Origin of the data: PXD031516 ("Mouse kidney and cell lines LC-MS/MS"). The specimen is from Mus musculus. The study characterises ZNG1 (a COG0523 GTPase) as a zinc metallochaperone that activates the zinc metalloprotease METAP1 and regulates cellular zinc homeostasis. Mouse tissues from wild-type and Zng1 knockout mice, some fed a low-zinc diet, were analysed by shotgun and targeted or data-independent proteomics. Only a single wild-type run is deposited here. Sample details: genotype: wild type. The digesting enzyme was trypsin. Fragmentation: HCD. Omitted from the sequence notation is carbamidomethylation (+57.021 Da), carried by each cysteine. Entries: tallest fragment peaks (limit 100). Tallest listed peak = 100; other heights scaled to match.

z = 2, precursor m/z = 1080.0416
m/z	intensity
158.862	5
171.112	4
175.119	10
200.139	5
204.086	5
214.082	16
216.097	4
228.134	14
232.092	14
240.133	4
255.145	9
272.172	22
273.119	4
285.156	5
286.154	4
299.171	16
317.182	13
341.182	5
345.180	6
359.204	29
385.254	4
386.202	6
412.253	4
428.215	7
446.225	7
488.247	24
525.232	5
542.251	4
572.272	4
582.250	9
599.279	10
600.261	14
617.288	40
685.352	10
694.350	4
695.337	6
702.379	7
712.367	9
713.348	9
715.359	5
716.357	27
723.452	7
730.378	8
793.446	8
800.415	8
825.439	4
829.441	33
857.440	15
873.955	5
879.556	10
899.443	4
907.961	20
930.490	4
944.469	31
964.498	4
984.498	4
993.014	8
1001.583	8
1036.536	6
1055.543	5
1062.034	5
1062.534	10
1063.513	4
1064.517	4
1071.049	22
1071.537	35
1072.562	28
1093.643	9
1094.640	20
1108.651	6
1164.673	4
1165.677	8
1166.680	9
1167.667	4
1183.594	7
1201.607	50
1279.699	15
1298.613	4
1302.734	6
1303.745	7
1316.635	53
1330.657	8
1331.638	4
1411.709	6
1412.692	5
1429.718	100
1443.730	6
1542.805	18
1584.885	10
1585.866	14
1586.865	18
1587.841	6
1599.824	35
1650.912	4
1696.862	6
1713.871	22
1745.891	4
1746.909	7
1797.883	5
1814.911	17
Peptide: SSGLTNGILDEKDIVEESPR
How sure: 0.99
Chemical formula: C90H151N25O36; Protein match: Guanine nucleotide-binding protein-like 3 (Gnl3, Q8CI11); Protein's organism: Mus musculus; Order not shown by the fragments: none
Annotated peaks:
y12	1429.718
y11	1316.635
y10	1201.607
b7	617.288
y14	1599.824
parent-NH3++	1071.537
y7	829.441
y8	944.469
y3	359.204
y9	1072.562
y6	716.357
y4	488.247
y2	272.172
parent-H2O++	1071.049
y15	1713.871
y16++	907.961
b15	1542.805
y16	1814.911
b3-H2O	214.082
y15++	857.440
b7-NH3	600.261
b3	232.092
a4	317.182
y1	175.119
b7-H2O	599.279
y2-NH3	255.145
b8-NH3	713.348
b8-H2O	712.367
b8	730.378
y18++	993.014
b13	1330.657
y14++	800.415
a8	702.379
b5	446.225
b5-H2O	428.215
y10-H2O	1183.594
b14	1443.730
b4	345.180
y12-H2O	1411.709
y19++	1036.536
GLTN internal	386.202
NGI internal	285.156
y12++	715.359
y9-NH3	1055.543
y16-NH3	1797.883
y12-NH3	1412.692
y17++	964.498
TNG internal	273.119
b6-H2O	542.251
GL internal	171.112
TN internal	216.097
y11-H2O	1298.613
y16-NH3++	899.443
b9-H2O	825.439
y18-NH3++	984.498